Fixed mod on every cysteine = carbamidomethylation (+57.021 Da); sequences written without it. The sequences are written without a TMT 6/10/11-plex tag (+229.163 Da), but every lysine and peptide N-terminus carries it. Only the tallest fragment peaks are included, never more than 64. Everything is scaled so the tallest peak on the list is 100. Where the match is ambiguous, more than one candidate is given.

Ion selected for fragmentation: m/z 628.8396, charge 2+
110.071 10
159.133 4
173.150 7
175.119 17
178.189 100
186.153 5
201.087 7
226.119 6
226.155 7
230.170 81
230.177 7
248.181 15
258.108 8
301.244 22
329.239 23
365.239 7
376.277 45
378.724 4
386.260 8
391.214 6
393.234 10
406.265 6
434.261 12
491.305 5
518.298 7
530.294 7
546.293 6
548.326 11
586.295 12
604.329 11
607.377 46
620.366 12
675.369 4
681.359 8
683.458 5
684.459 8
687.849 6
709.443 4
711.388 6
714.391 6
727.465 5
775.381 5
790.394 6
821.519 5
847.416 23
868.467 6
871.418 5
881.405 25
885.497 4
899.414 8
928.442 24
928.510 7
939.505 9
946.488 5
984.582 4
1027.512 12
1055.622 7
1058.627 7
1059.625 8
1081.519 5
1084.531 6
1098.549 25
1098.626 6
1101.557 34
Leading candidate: VGCYGDK, confident
Mods: only the fixed ones
Precursor error: +0.8 ppm
Bond coverage: 6 of 6
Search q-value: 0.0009
From protein: Versican core protein (VCAN, P13611)
Location: 215-221
Protein's organism: Homo sapiens
Neutral mass: 1255.665 Da
Residues the ladder does not order: none
Fragment ions:
* 230.170 = whole tag
* 301.244 = a_1
* 329.239 = b_1
* 376.277 = y_1
* 386.260 = b_2
* 491.305 = y_2
* 518.298 = a_3
* 546.293 = b_3
* 548.326 = y_3
* 711.388 = y_4
* 871.418 = y_5
* 881.405 = b_6
* 928.442 = y_6

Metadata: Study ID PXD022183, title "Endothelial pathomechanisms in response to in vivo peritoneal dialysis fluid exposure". The material is from Homo sapiens. Proteolytic enzyme: trypsin. Acquisition details: instrument Q Exactive, fragmentation HCD.